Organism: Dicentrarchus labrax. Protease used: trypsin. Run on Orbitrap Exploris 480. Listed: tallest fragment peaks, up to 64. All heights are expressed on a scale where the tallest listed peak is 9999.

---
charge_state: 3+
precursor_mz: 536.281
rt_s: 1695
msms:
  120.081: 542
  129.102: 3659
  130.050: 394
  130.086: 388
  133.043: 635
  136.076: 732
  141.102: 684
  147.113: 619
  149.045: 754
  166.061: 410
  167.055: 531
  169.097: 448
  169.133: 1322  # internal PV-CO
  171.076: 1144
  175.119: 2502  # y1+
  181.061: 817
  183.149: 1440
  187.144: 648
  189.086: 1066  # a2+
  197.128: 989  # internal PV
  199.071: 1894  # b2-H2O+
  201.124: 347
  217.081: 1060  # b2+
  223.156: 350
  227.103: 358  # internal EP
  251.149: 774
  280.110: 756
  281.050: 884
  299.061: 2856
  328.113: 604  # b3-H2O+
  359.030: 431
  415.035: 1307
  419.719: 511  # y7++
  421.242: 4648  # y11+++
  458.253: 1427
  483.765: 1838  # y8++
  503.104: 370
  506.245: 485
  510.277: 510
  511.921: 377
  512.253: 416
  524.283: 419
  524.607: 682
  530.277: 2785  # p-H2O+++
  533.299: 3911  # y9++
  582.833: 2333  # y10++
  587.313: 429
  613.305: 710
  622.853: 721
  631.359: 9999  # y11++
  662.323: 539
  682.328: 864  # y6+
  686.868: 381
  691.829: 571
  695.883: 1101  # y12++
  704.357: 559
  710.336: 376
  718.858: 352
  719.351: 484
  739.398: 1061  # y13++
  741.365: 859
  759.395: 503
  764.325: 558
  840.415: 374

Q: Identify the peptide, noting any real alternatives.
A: {"ESEPVVKRPGESHR": "confident"}